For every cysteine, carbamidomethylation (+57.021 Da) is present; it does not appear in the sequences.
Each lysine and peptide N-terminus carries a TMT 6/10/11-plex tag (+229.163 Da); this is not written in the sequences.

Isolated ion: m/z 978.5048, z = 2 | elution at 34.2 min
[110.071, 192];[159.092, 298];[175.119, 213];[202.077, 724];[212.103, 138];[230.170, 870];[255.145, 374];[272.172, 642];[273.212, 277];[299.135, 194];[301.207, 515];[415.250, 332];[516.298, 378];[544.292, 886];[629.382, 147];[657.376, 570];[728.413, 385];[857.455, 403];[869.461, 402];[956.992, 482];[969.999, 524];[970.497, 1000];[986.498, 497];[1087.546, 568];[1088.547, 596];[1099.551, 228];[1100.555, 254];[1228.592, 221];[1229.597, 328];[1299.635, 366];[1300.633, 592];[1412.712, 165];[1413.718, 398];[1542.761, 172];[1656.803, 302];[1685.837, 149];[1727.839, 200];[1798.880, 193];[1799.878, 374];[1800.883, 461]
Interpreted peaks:
159.092  immonium W
175.119  y1
212.103  int PN
230.170  whole tag
255.145  y2-NH3
272.172  y2
273.212  a1
299.135  int PNS
301.207  b1
415.250  b2
516.298  a3
544.292  b3
629.382  a4
657.376  b4
728.413  b5
857.455  b6
869.461  y7
969.999  precursor-NH3(2+)
970.497  precursor-NH3(2+) isotope
986.498  b7
1087.546  b8
1088.547  b8 isotope
1099.551  y9
1100.555  y9 isotope
1228.592  y10
1229.597  y10 isotope
1299.635  y11
1412.712  y12
Possible identities:
- ANELAEETPNSWIPR, probability 99%
Calculated mass: 1954.9951 Da | Intensity explained: 74% | Cleavages seen: 10 of 14 | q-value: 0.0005 | Source protein: Cysteine synthase (cysK, A0A5R9PTJ3) | Location: 127-141 | Residues the ladder does not order: P9-I13

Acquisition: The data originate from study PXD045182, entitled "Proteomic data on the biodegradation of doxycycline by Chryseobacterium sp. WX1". The sample under study is from Chryseobacterium sp. P567. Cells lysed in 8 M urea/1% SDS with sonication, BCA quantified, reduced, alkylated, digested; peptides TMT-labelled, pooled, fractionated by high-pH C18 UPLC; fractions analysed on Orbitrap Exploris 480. Recorded for this sample: strain: WX1; material: cells; time: 24 h; medium: doxycycline degradation medium. Digestion protease: trypsin. Spectra were recorded on Orbitrap Exploris 480 using HCD fragmentation.